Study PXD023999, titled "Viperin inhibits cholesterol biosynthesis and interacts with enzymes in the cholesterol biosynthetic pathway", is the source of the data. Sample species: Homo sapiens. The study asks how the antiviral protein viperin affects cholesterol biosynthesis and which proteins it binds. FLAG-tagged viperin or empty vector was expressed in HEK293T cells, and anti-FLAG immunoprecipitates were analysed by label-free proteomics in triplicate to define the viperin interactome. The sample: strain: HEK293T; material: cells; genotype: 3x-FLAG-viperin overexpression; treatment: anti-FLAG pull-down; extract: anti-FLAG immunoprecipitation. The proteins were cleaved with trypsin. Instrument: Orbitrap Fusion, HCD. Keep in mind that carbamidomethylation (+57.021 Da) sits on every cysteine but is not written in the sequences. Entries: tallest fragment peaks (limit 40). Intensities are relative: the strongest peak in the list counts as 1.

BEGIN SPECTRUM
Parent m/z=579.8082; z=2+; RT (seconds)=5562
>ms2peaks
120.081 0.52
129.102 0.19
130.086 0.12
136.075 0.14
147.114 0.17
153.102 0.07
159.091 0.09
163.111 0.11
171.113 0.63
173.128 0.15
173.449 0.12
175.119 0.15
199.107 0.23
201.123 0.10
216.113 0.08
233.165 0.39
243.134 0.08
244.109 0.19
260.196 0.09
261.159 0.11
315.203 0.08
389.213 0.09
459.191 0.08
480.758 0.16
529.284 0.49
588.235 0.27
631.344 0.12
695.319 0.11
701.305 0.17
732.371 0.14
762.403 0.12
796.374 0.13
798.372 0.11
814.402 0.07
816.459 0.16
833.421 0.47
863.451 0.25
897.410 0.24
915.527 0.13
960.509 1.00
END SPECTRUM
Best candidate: TPPTMEEILK (99%)
Modifications: none
Molecular formula: C51H87N11O17S
Calculated mass: 1157.6002 Da
Mass error: +1.4 ppm
Intensity explained: 48%
Protein: NADH dehydrogenase [ubiquinone] 1 alpha subcomplex assembly factor 2 (NDUFAF2, Q8N183)
Protein's organism: Homo sapiens
Neutral mass: 1157.602 Da
Labelled peaks: y1 = 147.114, y2 = 260.196, y6 = 762.403, y7 = 863.451, y8 = 960.509, y8²⁺ = 480.758, y9²⁺ = 529.284, b2 = 199.107, y1-H2O = 129.102, y1-NH3 = 130.086, a2 = 171.113, int(EI) = 243.134, int(PTME) = 459.191, int(PTMEE) = 588.235